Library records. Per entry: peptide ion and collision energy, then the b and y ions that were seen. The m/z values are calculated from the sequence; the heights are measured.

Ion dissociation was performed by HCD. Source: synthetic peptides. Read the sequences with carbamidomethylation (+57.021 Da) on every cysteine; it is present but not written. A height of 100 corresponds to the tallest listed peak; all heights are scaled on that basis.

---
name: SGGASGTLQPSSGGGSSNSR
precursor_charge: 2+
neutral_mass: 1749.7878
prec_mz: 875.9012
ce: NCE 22
m_z: [175.119, 262.151, 273.119, 360.151, 417.173, 463.226, 518.221, 550.258, 631.305, 664.301, 696.329, 721.322, 739.845, 759.363, 775.364, 803.874, 808.354, 832.385, 895.386, 943.448, 992.439, 1030.480, 1120.498, 1233.582, 1334.630, 1391.651]
rel: [1, 1, 1, 3, 2, 1, 4, 1, 10, 1, 3, 6, 6, 51, 2, 4, 5, 1, 2, 2, 100, 2, 20, 7, 3, 4]
ion: ["y1+", "y2+", "b4+", "b5+", "b6+", "y4+", "b7+", "y5+", "b8+", "y7+", "y15++", "y8+", "y16++", "b9+", "y17++", "y18++", "y9+", "y19++", "y10+", "b11+", "y11+", "b12+", "y12+", "y13+", "y14+", "y15+"]

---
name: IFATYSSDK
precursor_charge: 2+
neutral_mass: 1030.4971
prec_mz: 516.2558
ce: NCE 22
m_z: [147.113, 261.160, 332.197, 436.204, 459.714, 596.308, 599.267, 700.315, 771.352, 918.420]
rel: [7, 37, 6, 3, 3, 2, 3, 18, 100, 32]
ion: ["y1+", "b2+", "b3+", "y4+", "y8++", "b5+", "y5+", "y6+", "y7+", "y8+"]

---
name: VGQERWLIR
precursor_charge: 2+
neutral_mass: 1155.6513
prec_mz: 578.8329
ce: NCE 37
m_z: [157.097, 175.119, 285.156, 288.203, 372.237, 378.693, 401.287, 414.198, 435.235, 436.759, 491.777, 500.788, 529.299, 587.366, 743.468, 756.379, 869.463, 872.510, 982.547, 1000.569, 1057.590]
rel: [8, 100, 7, 15, 25, 2, 14, 3, 2, 5, 2, 3, 10, 33, 1, 13, 34, 1, 21, 7, 1]
ion: ["b2+", "y1+", "b3+", "y2+", "y5++", "b6++", "y3+", "b4+", "b7++", "y6++", "b8++", "y7++", "y8++", "y4+", "y5+", "b6+", "b7+", "y6+", "b8+", "y7+", "y8+"]

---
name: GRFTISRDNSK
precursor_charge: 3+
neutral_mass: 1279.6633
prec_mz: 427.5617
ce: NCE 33
m_z: [147.113, 214.130, 234.145, 348.188, 361.198, 409.735, 410.220, 460.743, 462.246, 467.249, 524.270, 567.786, 575.330, 619.316, 662.362, 706.348, 819.432, 920.480]
rel: [32, 29, 11, 9, 13, 15, 6, 4, 58, 100, 89, 42, 17, 8, 9, 18, 9, 4]
ion: ["y1+", "b2+", "y2+", "y3+", "b3+", "b7++", "y7++", "y8++", "b4+", "b8++", "b9++", "b10++", "b5+", "y5+", "b6+", "y6+", "y7+", "y8+"]

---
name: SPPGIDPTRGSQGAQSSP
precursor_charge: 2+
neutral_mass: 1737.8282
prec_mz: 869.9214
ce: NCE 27
m_z: [116.071, 185.092, 203.103, 282.145, 290.135, 339.166, 418.193, 452.250, 567.277, 597.299, 661.328, 725.358, 768.874, 777.879, 812.390, 826.405, 921.479, 1065.532, 1075.513, 1172.565, 1193.591, 1250.612, 1287.592, 1321.650, 1449.708, 1457.698, 1536.740, 1554.751]
rel: [18, 52, 16, 8, 4, 11, 6, 29, 52, 3, 7, 60, 65, 77, 100, 51, 6, 5, 6, 57, 12, 4, 25, 15, 10, 8, 5, 32]
ion: ["y1+", "b2+", "y2+", "b3+", "y3+", "b4+", "y4+", "b5+", "b6+", "b12++", "b14++", "b15++", "b16++", "y16++", "b17++", "y17++", "b9+", "b11+", "y11+", "y12+", "b12+", "b13+", "y13+", "b14+", "b15+", "y15+", "b16+", "y16+"]

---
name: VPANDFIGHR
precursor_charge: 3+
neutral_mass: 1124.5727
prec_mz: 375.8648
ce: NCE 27
m_z: [156.593, 175.119, 185.103, 197.128, 241.645, 268.166, 312.178, 315.180, 369.199, 372.693, 382.208, 429.714, 465.233, 482.283, 497.235, 513.759, 629.352, 644.304, 744.379, 858.422, 929.459]
rel: [3, 14, 7, 3, 4, 1, 8, 3, 100, 2, 1, 7, 13, 30, 13, 32, 14, 5, 11, 19, 17]
ion: ["y2++", "y1+", "y3++", "b2+", "y4++", "b3+", "y2+", "y5++", "y3+", "y6++", "b4+", "y7++", "y8++", "y4+", "b5+", "y9++", "y5+", "b6+", "y6+", "y7+", "y8+"]

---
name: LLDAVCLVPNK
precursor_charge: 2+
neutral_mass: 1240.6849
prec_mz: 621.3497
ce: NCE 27
m_z: [147.113, 227.175, 261.156, 342.202, 358.208, 413.239, 457.277, 730.392, 785.423, 829.460, 900.497, 1015.524, 1128.608]
rel: [10, 28, 7, 24, 100, 9, 17, 39, 6, 19, 14, 83, 9]
ion: ["y1+", "b2+", "y2+", "b3+", "y3+", "b4+", "y4+", "y6+", "b7+", "y7+", "y8+", "y9+", "y10+"]

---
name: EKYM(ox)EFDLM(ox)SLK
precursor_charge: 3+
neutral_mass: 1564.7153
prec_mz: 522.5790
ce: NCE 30
m_z: [147.113, 260.197, 304.178, 347.229, 421.208, 494.264, 607.348, 697.286, 722.375, 869.444, 959.382, 998.486]
rel: [22, 14, 9, 26, 3, 42, 45, 14, 100, 15, 7, 2]
ion: ["y1+", "y2+", "y5++", "y3+", "b3+", "y4+", "y5+", "b5+", "y6+", "y7+", "b7+", "y8+"]

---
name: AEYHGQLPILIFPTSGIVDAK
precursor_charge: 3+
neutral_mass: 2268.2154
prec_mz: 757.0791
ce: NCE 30
m_z: [147.113, 218.150, 333.177, 400.190, 432.245, 444.245, 448.717, 501.209, 505.259, 517.779, 545.329, 558.231, 561.801, 602.351, 618.343, 686.289, 689.383, 790.430, 799.373, 887.483, 896.426, 1009.510, 1034.552, 1122.594, 1147.636, 1235.678, 1260.720, 1382.747]
rel: [3, 10, 5, 1, 9, 25, 37, 3, 23, 11, 1, 1, 30, 8, 5, 12, 13, 13, 43, 100, 4, 49, 32, 43, 9, 16, 3, 5]
ion: ["y1+", "y2+", "y3+", "b7++", "y4+", "y9++", "b8++", "b4+", "b9++", "y10++", "y5+", "b5+", "b10++", "y6+", "b11++", "b6+", "y7+", "y8+", "b7+", "y9+", "b8+", "b9+", "y10+", "b10+", "y11+", "b11+", "y12+", "b12+"]

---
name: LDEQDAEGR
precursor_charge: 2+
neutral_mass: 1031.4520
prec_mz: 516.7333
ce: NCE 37
m_z: [175.119, 229.118, 232.140, 361.183, 432.220, 547.247, 675.306, 804.348, 919.375]
rel: [100, 44, 36, 23, 58, 72, 42, 47, 64]
ion: ["y1+", "b2+", "y2+", "y3+", "y4+", "y5+", "y6+", "y7+", "y8+"]

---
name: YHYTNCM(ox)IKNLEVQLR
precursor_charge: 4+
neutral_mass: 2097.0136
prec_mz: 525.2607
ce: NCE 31
m_z: [175.119, 258.169, 288.203, 301.130, 340.145, 416.262, 420.161, 464.193, 493.678, 500.301, 515.330, 556.843, 565.241, 614.268, 630.361, 644.373, 671.289, 679.283, 727.831, 757.457, 792.353, 839.314, 871.500, 986.349, 1099.434, 1227.529]
rel: [17, 6, 24, 41, 4, 78, 2, 12, 3, 3, 100, 3, 5, 5, 1, 19, 35, 9, 15, 2, 8, 5, 6, 7, 18, 1]
ion: ["y1+", "y4++", "y2+", "b2+", "b5++", "y3+", "b6++", "b3+", "b7++", "y8++", "y4+", "y9++", "b4+", "b9++", "y10++", "y5+", "b10++", "b5+", "b11++", "y6+", "b12++", "b6+", "y7+", "b7+", "b8+", "b9+"]

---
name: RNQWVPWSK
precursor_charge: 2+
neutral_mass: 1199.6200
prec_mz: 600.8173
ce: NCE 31
m_z: [147.113, 234.145, 271.151, 293.148, 342.682, 391.209, 399.210, 420.224, 484.248, 517.277, 527.765, 585.289, 616.345, 684.358, 781.410, 967.490, 1044.526, 1054.522]
rel: [11, 33, 1, 5, 7, 4, 3, 7, 1, 58, 1, 15, 2, 100, 2, 26, 1, 11]
ion: ["y1+", "y2+", "b2+", "b4++", "b5++", "b6++", "b3+", "y3+", "b7++", "y4+", "b8++", "b4+", "y5+", "b5+", "b6+", "b7+", "y8+", "b8+"]

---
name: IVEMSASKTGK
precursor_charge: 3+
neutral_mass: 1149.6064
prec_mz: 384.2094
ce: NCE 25
m_z: [147.113, 204.134, 213.160, 260.658, 296.177, 305.182, 339.693, 342.202, 405.213, 433.277, 469.734, 519.268, 520.309, 591.346, 678.378, 809.419, 938.461]
rel: [8, 7, 28, 3, 5, 14, 21, 3, 32, 9, 47, 59, 31, 28, 100, 50, 10]
ion: ["y1+", "y2+", "b2+", "y5++", "y6++", "y3+", "y7++", "b3+", "y8++", "y4+", "y9++", "y10++", "y5+", "y6+", "y7+", "y8+", "y9+"]

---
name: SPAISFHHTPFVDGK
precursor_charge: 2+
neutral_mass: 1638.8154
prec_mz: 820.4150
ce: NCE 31
m_z: [147.113, 185.092, 204.134, 256.129, 319.161, 369.213, 418.230, 456.245, 565.298, 611.804, 636.312, 662.351, 692.854, 718.852, 728.373, 740.373, 747.362, 763.398, 776.899, 877.432, 900.457, 978.479, 1037.516, 1184.585, 1222.600, 1271.617, 1321.669, 1384.701, 1436.696, 1455.738]
rel: [18, 35, 72, 100, 66, 14, 30, 10, 8, 13, 13, 79, 22, 16, 15, 24, 6, 40, 17, 28, 44, 52, 31, 20, 9, 50, 17, 13, 15, 10]
ion: ["y1+", "b2+", "y2+", "b3+", "y3+", "b4+", "y4+", "b5+", "y5+", "b11++", "y11++", "y6+", "y12++", "b13++", "y13++", "b7+", "b14++", "y7+", "y14++", "b8+", "y8+", "b9+", "y9+", "y10+", "b11+", "y11+", "b12+", "y12+", "b13+", "y13+"]